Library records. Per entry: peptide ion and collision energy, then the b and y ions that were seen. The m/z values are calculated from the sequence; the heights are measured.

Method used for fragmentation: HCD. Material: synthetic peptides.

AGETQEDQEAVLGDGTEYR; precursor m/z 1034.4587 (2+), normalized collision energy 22
175.119/7 (y1)
258.108/2 (b3)
338.182/11 (y2)
359.156/5 (b4)
467.225/6 (y3)
487.215/10 (b5)
568.273/4 (y4)
616.257/10 (b6)
625.294/28 (y5)
731.284/13 (b7)
740.321/13 (y6)
797.342/99 (y7)
855.384/11 (y15^2)
859.343/7 (b8)
905.908/14 (y16^2)
910.427/100 (y8)
988.385/20 (b9)
998.940/1 (y18^2)
1009.495/34 (y9)
1059.422/23 (b10)
1080.532/31 (y10)
1158.491/62 (b11)
1209.575/17 (y11)
1271.575/45 (b12)
1328.596/7 (b13)
1337.633/12 (y12)
1443.623/13 (b14)
1452.660/20 (y13)
1581.703/16 (y14)
1601.693/2 (b16)
1709.761/3 (y15)
1730.735/2 (b17)
1893.798/3 (b18)

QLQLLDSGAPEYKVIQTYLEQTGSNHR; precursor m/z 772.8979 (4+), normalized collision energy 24
175.119/4 (y1)
242.150/35 (b2)
285.641/1 (y5^2)
312.178/2 (y2)
336.165/3 (y6^2)
370.208/18 (b3)
400.194/5 (y7^2)
426.221/2 (y3)
464.715/6 (y8^2)
483.293/10 (b4)
513.253/3 (y4)
521.257/3 (y9^2)
570.274/14 (y5)
596.377/6 (b5)
602.789/3 (y10^2)
646.334/5 (y16^3)
653.313/3 (y11^2)
671.322/14 (y6)
689.348/2 (y17^3)
711.404/4 (b6)
717.342/7 (y12^2)
721.699/32 (y18^3)
722.378/24 (b13^2)
745.378/11 (y19^3)
764.385/60 (y20^3)
771.912/2 (b14^2)
793.396/38 (y21^3)
798.436/3 (b7)
799.381/8 (y7)
823.418/5 (y14^2)
828.454/2 (b15^2)
831.738/100 (y22^3)
869.433/61 (y23^3)
907.128/33 (y24^3)
926.494/4 (b9)
928.423/7 (y8)
943.007/3 (b17^2)
949.814/32 (y25^3)
987.509/3 (y26^3)
1041.507/4 (y9)
1082.045/12 (y18^2)
1146.074/2 (y20^2)
1247.104/4 (y22^2)

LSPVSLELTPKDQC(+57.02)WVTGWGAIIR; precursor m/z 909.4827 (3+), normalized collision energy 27
175.119/10 (y1)
201.123/15 (b2)
288.203/6 (y2)
298.176/5 (b3)
358.216/3 (y6^2)
397.245/15 (b4)
401.287/6 (y3)
472.324/6 (y4)
484.277/10 (b5)
529.346/33 (y5)
597.361/8 (b6)
715.425/20 (y6)
726.403/27 (b7)
772.446/55 (y7)
781.383/3 (y13^2)
784.903/5 (b14^2)
839.487/8 (b8)
845.430/5 (y14^2)
873.494/100 (y8)
877.943/7 (b15^2)
893.956/48 (y15^2)
927.477/3 (b16^2)
940.535/7 (b9)
944.480/27 (y16^2)
972.562/36 (y9)
978.001/3 (b17^2)
1001.022/15 (y17^2)
1065.544/28 (y18^2)
1122.086/8 (y19^2)
1158.642/15 (y10)
1165.602/31 (y20^2)
1263.662/6 (y22^2)
1318.672/5 (y11)
1561.758/4 (y13)
1786.906/3 (y15)

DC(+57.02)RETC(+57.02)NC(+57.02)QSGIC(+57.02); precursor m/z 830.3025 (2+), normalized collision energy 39
179.048/100 (y1)
276.065/5 (b2)
292.133/12 (y2)
411.647/2 (b6^2)
432.166/8 (b3)
436.186/2 (y4)
468.669/4 (b7^2)
548.684/5 (b8^2)
561.209/7 (b4)
662.256/11 (b5)
822.287/9 (b6)
936.330/15 (b7)
998.349/1 (y8)
1096.360/7 (b8)
1224.419/4 (b9)
1311.451/1 (b10)
1368.473/10 (b11)

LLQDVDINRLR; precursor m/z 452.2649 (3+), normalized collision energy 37
175.119/41 (y1)
227.175/8 (b2)
279.677/3 (y4^2)
288.203/11 (y2)
336.219/100 (y5^2)
355.234/1 (b3)
393.733/18 (y6^2)
443.267/76 (y7^2)
500.780/34 (y8^2)
558.347/6 (y4)
564.810/40 (y9^2)
621.352/27 (y10^2)
671.431/9 (y5)
786.458/6 (y6)
885.526/3 (y7)
1000.553/3 (y8)
1067.584/1 (b9)